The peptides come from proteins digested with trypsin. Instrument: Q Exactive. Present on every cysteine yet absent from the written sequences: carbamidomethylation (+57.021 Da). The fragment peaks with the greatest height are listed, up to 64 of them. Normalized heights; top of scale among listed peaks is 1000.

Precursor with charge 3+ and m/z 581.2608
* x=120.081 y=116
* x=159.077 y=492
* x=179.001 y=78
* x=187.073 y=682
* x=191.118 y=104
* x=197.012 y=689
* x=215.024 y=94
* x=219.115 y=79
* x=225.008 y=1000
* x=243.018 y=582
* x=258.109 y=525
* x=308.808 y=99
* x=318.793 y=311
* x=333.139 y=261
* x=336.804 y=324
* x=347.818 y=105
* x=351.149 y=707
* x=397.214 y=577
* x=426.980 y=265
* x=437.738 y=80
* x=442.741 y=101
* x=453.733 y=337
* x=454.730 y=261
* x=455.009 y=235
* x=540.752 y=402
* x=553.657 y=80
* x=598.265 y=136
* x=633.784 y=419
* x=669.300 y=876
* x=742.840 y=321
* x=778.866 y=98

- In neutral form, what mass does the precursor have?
  In daltons, 1740.761, from (m/z − 1.00728) × 3.

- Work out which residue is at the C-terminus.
  Arginine, i.e. R.

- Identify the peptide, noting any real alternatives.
  DAAFAADGDDHNNRPR
Confidence: confident

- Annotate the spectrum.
  397.214 y6^2
454.730 y7^2
540.752 y9^2
598.265 y10^2
633.784 y11^2
669.300 y12^2
742.840 y13^2
187.073 b2
258.109 b3
159.077 a2
191.118 int AF-28
219.115 int AF
120.081 F immonium

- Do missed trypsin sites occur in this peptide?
  None present.

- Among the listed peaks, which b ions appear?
  b2 and b3.

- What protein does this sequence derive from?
  Uncharacterized protein (Tc00.1047053506519.120, Q4DFE8, Trypanosoma cruzi), residues 299 to 314.

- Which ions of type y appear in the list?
  y6, y7, y9, y10, y11, y12 and y13.